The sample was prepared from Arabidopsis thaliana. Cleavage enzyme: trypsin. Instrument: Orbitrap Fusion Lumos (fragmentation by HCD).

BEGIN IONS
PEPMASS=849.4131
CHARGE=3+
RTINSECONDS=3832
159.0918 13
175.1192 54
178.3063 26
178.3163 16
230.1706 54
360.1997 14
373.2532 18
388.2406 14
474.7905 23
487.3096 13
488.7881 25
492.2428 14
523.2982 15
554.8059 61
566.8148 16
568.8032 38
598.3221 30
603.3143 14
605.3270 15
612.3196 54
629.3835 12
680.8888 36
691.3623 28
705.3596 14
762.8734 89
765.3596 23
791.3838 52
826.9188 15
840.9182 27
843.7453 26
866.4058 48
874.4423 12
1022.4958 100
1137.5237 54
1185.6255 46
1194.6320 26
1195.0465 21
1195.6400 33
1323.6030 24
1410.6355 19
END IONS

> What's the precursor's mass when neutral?
2545.217 Da, obtained as 3 × (m/z − 1.00728).

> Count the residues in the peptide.
Residues: 18.

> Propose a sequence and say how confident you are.
(+229.16)-K(+229.16)GTAC(+57.02)C(+57.02)SWN(+0.98)GVTC(+57.02)LTTDR
How sure: 99%
Could also be: none in contention

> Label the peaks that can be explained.
mz,ion
1022.4958,y9
762.8734,b9^2
175.1192,y1
230.1706,cleaved tag
1137.5237,y10
612.3196,b7^2
791.3838,b10^2
866.4058,y7
568.8032,b6^2
840.9182,b11^2
843.7453,prec-17^3
488.7881,b5^2
1323.6030,y11
765.3596,y6
1410.6355,y12
373.2532,b3^2
605.3270,y5
603.3143,b7-18^2
705.3596,b8^2
492.2428,y4
159.0918,immonium W

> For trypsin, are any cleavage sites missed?
1 found, after K1.

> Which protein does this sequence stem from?
Leucine-rich repeat-containing N-terminal plant-type domain-containing protein (C24_LOCUS3299, A0A5S9WLJ4), residues 110 to 127; number of other genes with the same peptide: 4.